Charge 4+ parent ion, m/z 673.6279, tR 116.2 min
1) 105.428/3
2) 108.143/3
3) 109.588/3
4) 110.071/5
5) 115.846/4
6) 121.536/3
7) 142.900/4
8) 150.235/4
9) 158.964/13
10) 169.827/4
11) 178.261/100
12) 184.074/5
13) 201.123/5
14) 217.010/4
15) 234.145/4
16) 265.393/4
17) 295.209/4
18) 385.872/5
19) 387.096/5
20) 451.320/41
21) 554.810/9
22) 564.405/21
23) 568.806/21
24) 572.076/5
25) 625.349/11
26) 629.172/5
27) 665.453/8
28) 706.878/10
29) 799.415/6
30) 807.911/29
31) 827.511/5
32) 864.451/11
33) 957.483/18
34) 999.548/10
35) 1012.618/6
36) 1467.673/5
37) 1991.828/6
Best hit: [TMTpro]-VLYFGDHIYSDLADLTLK[TMTpro] - 99%
Mods: a TMTpro tag on the N-terminus and a TMTpro tag on K18 | Elemental formula: C114[13C]14H197N23[15N]4O35 | Calculated monoisotopic mass: 2690.4816 Da | Bond coverage: 10 of 17 | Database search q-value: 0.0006
Labelled peaks: 110.071 imm(H), 451.320 y1, 564.405 y2, 568.806 b7++, 625.349 b8++, 665.453 y3, 706.878 b9++, 807.911 b11++, 864.451 b12++, 957.483 b14++, 999.548 b6

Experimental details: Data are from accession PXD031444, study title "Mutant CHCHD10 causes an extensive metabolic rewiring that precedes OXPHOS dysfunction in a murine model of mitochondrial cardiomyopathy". The sample was prepared from Mus musculus. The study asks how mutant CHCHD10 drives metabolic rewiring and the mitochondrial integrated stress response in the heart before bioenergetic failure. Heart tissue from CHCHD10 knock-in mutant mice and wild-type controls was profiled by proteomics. The sample: material: heart. Proteolysis: trypsin. Which instrument and fragmentation? Orbitrap Fusion Lumos and HCD.